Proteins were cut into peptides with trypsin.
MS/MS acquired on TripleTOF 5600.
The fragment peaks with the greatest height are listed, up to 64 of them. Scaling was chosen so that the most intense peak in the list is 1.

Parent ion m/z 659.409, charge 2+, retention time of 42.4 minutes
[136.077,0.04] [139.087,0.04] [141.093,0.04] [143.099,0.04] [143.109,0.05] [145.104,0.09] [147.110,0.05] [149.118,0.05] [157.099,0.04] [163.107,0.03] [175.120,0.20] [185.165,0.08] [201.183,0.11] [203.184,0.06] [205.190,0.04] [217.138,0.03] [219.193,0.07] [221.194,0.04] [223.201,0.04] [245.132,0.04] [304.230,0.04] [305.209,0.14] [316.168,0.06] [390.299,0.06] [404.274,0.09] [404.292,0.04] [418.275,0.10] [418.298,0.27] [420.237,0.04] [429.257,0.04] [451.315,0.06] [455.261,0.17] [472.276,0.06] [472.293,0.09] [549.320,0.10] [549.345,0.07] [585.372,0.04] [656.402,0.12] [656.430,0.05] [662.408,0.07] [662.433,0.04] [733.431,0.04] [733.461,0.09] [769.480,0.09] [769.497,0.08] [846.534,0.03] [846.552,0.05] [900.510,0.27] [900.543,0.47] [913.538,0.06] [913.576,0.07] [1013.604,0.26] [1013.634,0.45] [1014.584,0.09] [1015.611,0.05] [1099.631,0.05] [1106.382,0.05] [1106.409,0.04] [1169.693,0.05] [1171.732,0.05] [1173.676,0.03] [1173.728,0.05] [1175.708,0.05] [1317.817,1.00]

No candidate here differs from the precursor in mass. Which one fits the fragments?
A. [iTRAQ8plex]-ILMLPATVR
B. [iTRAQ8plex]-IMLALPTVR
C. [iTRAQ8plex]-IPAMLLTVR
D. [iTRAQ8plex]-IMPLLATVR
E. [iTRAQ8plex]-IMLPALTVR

B. Matching the b and y ions to the spectrum gives 5 for A, 11 for B, 3 for C, 5 for D and 7 for E.

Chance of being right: 0.99
Matched peaks: 900.543: y8 | 418.298: b1 | 175.120: y1 | 455.261: y4-NH3 | 656.402: y6 | 733.461: b4 | 472.293: y4 | 769.497: y7 | 549.345: b2 | 316.168: internal-MLA | 390.299: a1 | 662.433: b3 | 429.257: internal-MLAL | 585.372: y5 | 846.534: b5